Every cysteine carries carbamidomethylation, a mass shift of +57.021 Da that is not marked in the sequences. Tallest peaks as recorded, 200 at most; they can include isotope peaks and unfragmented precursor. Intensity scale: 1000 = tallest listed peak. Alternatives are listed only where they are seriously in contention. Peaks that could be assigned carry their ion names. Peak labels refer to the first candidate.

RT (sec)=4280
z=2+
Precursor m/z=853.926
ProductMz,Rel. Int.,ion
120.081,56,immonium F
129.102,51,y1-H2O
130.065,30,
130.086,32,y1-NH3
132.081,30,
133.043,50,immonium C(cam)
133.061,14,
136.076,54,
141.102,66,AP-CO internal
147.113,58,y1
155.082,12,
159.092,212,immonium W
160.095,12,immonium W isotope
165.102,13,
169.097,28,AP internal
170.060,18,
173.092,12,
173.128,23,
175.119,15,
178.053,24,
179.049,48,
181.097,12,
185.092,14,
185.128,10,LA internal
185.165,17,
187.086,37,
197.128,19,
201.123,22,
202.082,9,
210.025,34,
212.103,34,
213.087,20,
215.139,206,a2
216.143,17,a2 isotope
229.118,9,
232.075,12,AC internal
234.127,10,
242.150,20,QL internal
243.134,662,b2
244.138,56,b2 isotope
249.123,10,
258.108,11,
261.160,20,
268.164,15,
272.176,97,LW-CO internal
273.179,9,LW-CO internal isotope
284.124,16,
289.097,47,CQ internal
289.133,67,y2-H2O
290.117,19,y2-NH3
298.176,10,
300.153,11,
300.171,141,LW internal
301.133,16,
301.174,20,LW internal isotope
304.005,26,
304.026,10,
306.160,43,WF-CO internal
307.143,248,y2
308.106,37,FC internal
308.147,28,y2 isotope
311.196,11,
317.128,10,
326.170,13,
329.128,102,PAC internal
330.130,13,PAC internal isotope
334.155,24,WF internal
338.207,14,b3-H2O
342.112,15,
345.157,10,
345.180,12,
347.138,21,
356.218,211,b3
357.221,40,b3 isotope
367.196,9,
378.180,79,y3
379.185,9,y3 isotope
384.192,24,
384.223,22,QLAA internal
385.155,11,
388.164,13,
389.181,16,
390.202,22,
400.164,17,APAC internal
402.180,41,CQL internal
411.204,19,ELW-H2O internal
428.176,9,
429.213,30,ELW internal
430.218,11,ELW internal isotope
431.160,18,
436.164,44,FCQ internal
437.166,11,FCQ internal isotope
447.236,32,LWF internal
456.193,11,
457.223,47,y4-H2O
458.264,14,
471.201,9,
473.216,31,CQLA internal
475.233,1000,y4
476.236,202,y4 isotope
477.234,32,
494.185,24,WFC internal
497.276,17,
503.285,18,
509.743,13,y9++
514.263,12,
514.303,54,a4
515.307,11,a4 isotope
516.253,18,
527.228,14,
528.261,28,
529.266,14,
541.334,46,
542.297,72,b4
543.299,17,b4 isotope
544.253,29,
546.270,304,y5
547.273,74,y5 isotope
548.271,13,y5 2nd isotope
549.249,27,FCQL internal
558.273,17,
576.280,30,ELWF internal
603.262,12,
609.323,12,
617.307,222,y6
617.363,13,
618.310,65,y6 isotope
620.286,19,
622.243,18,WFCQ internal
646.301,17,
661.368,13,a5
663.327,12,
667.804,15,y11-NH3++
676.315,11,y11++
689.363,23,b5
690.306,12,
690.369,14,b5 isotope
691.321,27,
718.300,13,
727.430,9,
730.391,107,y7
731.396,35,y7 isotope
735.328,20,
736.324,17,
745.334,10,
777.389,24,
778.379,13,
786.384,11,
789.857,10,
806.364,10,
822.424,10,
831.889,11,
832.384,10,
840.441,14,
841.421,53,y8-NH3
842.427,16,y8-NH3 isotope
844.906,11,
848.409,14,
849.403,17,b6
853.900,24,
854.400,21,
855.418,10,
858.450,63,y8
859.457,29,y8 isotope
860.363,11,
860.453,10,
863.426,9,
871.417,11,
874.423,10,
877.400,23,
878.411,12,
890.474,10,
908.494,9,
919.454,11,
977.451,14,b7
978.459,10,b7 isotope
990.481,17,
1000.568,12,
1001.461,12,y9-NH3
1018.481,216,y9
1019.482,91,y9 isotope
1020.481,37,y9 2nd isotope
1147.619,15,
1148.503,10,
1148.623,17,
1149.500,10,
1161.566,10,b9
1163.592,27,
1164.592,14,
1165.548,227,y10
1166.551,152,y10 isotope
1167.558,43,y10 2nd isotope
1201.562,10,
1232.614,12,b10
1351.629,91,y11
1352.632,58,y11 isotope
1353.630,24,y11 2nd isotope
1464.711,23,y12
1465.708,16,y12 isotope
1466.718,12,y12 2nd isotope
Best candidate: LELWFCQLAAPACK (prob. 99%)
Mods: only the fixed ones | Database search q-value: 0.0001 | Taxon: Homo sapiens | Observed mass: 1705.837 Da | Order not shown by the fragments: L1-E2

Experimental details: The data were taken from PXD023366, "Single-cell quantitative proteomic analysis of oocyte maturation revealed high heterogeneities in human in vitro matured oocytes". The sample comes from Homo sapiens. enzyme=trypsin. Tandem mass spectra were obtained on Q Exactive HF by means of HCD fragmentation.